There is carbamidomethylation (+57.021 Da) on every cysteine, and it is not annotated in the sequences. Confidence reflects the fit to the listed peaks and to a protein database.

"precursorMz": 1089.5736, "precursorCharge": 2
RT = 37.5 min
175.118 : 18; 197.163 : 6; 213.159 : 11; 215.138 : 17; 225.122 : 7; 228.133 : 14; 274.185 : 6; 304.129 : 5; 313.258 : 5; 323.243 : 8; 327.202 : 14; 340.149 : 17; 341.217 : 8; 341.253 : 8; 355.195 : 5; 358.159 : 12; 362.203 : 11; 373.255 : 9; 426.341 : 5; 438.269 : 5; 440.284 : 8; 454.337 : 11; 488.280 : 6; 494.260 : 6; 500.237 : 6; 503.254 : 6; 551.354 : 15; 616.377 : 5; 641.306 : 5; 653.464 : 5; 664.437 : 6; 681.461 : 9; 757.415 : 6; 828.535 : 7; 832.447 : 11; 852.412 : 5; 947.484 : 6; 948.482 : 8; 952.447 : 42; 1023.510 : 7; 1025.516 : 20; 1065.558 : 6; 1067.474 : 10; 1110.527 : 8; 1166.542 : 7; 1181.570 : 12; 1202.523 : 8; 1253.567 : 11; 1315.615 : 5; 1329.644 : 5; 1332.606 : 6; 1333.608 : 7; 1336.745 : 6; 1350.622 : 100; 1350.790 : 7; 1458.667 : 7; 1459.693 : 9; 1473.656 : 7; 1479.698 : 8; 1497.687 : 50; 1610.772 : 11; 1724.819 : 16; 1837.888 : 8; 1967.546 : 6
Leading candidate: KLVLNIFPSVDTGTCATSVR (confident)
PTMs: only the fixed ones | Calculated mass: 2177.1514 Da | Matched intensity: 61% | Cleavages seen: 11 of 19 | Protein match: Thiol peroxidase (tpx, A5FI25) | Residues: 46-65 | Species: Flavobacterium johnsoniae | Order not fixed by the main ion series: K1-V3, T12-S18
Interpreted peaks:
175.118 : 18 <y1>; 197.163 : 6 <none>; 213.159 : 11 <LV internal>; 215.138 : 17 <none>; 225.122 : 7 <none>; 228.133 : 14 <LN internal>; 274.185 : 6 <y2>; 304.129 : 5 <none>; 313.258 : 5 <a3>; 323.243 : 8 <b3-H2O>; 327.202 : 14 <VLN internal>; 340.149 : 17 <none>; 341.217 : 8 <LNI internal>; 341.253 : 8 <b3>; 355.195 : 5 <none>; 358.159 : 12 <none>; 362.203 : 11 <none>; 373.255 : 9 <none>; 426.341 : 5 <a4>; 438.269 : 5 <none>; 440.284 : 8 <LVLN internal>; 454.337 : 11 <b4>; 488.280 : 6 <LNIF internal>; 494.260 : 6 <none>; 500.237 : 6 <none>; 503.254 : 6 <none>; 551.354 : 15 <b5-NH3>; 616.377 : 5 <none>; 641.306 : 5 <none>; 653.464 : 5 <a6>; 664.437 : 6 <b6-NH3>; 681.461 : 9 <b6>; 757.415 : 6 <none>; 828.535 : 7 <b7>; 832.447 : 11 <none>; 852.412 : 5 <none>; 947.484 : 6 <none>; 948.482 : 8 <none>; 952.447 : 42 <y9>; 1023.510 : 7 <none>; 1025.516 : 20 <none>; 1065.558 : 6 <none>; 1067.474 : 10 <y10>; 1110.527 : 8 <none>; 1166.542 : 7 <y11>; 1181.570 : 12 <none>; 1202.523 : 8 <none>; 1253.567 : 11 <y12>; 1315.615 : 5 <none>; 1329.644 : 5 <none>; 1332.606 : 6 <y13-H2O>; 1333.608 : 7 <y13-NH3>; 1336.745 : 6 <none>; 1350.622 : 100 <y13>; 1350.790 : 7 <none>; 1458.667 : 7 <none>; 1459.693 : 9 <none>; 1473.656 : 7 <none>; 1479.698 : 8 <none>; 1497.687 : 50 <y14>; 1610.772 : 11 <y15>; 1724.819 : 16 <y16>; 1837.888 : 8 <y17>; 1967.546 : 6 <none>

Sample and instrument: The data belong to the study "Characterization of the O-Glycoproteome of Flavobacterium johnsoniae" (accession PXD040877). Material from Flavobacterium johnsoniae UW101 was analysed. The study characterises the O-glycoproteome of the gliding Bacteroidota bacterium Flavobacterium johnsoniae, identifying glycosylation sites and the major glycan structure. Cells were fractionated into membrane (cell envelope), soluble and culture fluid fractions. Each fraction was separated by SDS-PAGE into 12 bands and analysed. Recorded for this sample: strain: UW101; material: soluble fraction; extract: SDS-PAGE gel bands, trypsin digest. Cleaved with trypsin. Data acquired on Orbitrap Fusion Lumos.